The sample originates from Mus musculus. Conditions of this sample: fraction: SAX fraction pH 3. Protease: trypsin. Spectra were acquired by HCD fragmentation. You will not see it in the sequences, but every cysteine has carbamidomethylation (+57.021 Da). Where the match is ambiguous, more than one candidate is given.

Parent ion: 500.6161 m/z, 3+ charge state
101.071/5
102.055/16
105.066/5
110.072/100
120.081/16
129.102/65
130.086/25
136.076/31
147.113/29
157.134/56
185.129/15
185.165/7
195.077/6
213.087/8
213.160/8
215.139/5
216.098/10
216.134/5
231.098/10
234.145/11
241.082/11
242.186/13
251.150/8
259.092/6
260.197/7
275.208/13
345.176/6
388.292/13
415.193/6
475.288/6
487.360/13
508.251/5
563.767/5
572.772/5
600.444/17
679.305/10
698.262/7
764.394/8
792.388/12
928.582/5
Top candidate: ALEEEDNVLVLKK
Reliability: very strong
Modified residues: none
Formula: C66H114N16O23
Monoisotopic mass: 1498.8243 Da
Error: +1.5 ppm
Bonds covered: 7 of 12
Protein match: Protein disulfide-isomerase (P4hb, P09103)
Protein positions: 21-33
Protein's organism: Mus musculus
Peak annotations:
101.071/5 "n/a"
102.055/16 "imm(E)"
105.066/5 "n/a"
110.072/100 "n/a"
120.081/16 "n/a"
129.102/65 "y(1)-H2O"
130.086/25 "y(1)-NH3"
136.076/31 "n/a"
147.113/29 "y(1)"
157.134/56 "a(2)"
185.129/15 "b(2)"
185.165/7 "n/a"
195.077/6 "n/a"
213.087/8 "n/a"
213.160/8 "n/a"
215.139/5 "n/a"
216.098/10 "n/a"
216.134/5 "n/a"
231.098/10 "n/a"
234.145/11 "n/a"
241.082/11 "n/a"
242.186/13 "n/a"
251.150/8 "n/a"
259.092/6 "n/a"
260.197/7 "n/a"
275.208/13 "y(2)"
345.176/6 "n/a"
388.292/13 "y(3)"
415.193/6 "n/a"
475.288/6 "n/a"
487.360/13 "y(4)"
508.251/5 "n/a"
563.767/5 "n/a"
572.772/5 "n/a"
600.444/17 "y(5)"
679.305/10 "n/a"
698.262/7 "n/a"
764.394/8 "n/a"
792.388/12 "n/a"
928.582/5 "y(8)"